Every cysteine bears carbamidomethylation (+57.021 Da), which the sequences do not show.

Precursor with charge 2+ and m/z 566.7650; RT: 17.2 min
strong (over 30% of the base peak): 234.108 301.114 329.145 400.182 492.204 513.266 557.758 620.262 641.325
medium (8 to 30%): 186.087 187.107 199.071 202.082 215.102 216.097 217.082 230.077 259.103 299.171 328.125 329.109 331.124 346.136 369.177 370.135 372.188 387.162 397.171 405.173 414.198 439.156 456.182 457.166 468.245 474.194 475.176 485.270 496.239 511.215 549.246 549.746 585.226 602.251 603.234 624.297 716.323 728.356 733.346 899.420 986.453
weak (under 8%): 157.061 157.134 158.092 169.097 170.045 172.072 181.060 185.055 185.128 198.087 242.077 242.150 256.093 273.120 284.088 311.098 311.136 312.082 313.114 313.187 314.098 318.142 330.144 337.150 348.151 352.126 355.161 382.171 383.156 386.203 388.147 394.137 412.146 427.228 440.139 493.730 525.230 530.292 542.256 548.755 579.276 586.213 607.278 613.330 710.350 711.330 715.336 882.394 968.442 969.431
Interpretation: VDNALQSGNSQ, 0.98
Modifications: none | Precursor error: -0.2 ppm | Share of listed intensity explained: 78% | Backbone bonds with an ion: 9 of 10 | Observed mass: 1131.515 Da | Peptide ends: one end was not made by the enzyme | Residues the ladder does not order: V1-D2
Explained peaks: 157.134 [internal AL-CO]; 158.092 [internal NA-CO]; 172.072 [internal GN]; 185.128 [internal AL]; 186.087 [internal NA]; 187.107 [a2]; 202.082 [internal NS]; 215.102 [b2]; 216.097 [y2-H2O]; 217.082 [y2-NH3]; 230.077 [internal DN]; 234.108 [y2]; 242.150 [internal LQ]; 259.103 [internal SGN]; 273.120 [internal QSG]; 299.171 [internal NAL]; 301.114 [internal DNA]; 311.136 [b3-H2O]; 313.187 [internal ALQ]; 329.145 [b3]; 330.144 [y3-H2O]; 331.124 [y3-NH3]; 346.136 [internal SGNS]; 348.151 [y3]; 372.188 [a4]; 382.171 [b4-H2O]; 383.156 [b4-NH3]; 386.203 [internal LQSG]; 387.162 [y4-H2O]; 388.147 [y4-NH3]; 400.182 [b4]; 405.173 [y4]; 414.198 [internal DNAL]; 427.228 [internal NALQ]; 474.194 [y5-H2O]; 475.176 [y5-NH3]; 485.270 [a5]; 492.204 [y5]; 496.239 [b5-NH3]; 513.266 [b5]; 557.758 [parent-H2O 2+]; 602.251 [y6-H2O]; 603.234 [y6-NH3]; 613.330 [a6]; 620.262 [y6]; 624.297 [b6-NH3]; 641.325 [b6]; 710.350 [b7-H2O]; 711.330 [b7-NH3]; 715.336 [y7-H2O]; 716.323 [y7-NH3]; 728.356 [b7]; 733.346 [y7]; 882.394 [b9-NH3]; 899.420 [b9]; 968.442 [b10-H2O]; 969.431 [b10-NH3]; 986.453 [b10]

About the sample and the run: Proteins digested either in solution (ISD) or by protein aggregation capture (PAC); optional plasma pretreatments coded SMSC and RPR; LC-MS/MS proteomics. Sample conditions: material: plasma. The sample was digested using trypsin. Ions fragmented via HCD.